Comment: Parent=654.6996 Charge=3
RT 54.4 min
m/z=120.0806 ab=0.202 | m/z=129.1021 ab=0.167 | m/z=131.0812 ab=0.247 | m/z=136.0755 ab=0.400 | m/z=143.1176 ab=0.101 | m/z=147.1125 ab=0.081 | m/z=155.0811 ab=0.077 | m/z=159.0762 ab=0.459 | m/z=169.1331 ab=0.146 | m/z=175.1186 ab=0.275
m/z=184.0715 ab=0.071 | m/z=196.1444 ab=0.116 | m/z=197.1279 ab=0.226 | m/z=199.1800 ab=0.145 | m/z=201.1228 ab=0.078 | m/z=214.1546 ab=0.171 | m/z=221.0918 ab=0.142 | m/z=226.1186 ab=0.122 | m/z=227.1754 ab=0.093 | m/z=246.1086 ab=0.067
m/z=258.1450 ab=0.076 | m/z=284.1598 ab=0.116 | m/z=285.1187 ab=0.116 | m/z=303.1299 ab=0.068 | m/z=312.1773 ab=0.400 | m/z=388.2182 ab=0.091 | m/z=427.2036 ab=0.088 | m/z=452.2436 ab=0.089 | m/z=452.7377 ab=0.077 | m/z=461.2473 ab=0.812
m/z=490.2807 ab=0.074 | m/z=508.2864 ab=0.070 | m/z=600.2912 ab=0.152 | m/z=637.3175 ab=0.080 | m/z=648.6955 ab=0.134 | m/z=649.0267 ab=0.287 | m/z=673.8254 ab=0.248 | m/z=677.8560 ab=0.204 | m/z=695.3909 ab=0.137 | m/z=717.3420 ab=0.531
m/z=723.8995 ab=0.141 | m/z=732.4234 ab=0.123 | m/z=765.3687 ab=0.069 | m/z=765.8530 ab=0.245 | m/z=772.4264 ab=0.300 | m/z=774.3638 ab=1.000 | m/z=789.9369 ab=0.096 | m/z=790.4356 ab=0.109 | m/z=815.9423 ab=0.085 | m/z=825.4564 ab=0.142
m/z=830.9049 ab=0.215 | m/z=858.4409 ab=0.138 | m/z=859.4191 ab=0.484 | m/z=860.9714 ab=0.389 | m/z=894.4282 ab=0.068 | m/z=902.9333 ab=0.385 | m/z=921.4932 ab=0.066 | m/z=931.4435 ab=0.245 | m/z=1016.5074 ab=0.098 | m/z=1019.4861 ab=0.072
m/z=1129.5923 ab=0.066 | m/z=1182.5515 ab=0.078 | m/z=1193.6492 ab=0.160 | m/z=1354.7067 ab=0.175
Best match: QIAADKQYK(me3)GIVDCIVR
ID confidence: doubtful, 20%
Alternative assignments: QIAADK(me3)QYKGIVDCIVR (doubtful, 20%)
Precursor neutral mass: 1961.077 Da
Peaks accounted for under the best match:
136.0755  Imm-Y
175.1186  y1
214.1546  a2
490.2807  y4
648.6955  parent-H2O³⁺
649.0267  parent-NH3³⁺
732.4234  y12²⁺
789.9369  y13²⁺
790.4356  y13²⁺ iso1
825.4564  y14²⁺
860.9714  y15²⁺

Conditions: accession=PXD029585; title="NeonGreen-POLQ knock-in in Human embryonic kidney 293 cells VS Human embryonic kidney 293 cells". Taxon: Homo sapiens. The sample: strain: HEK-293T; material: nuclear extract; extract: mNeonGreen-Trap immunoprecipitation. The peptides result from digestion with trypsin. Peptides were fragmented with HCD and the spectra were recorded on Orbitrap Exploris 480.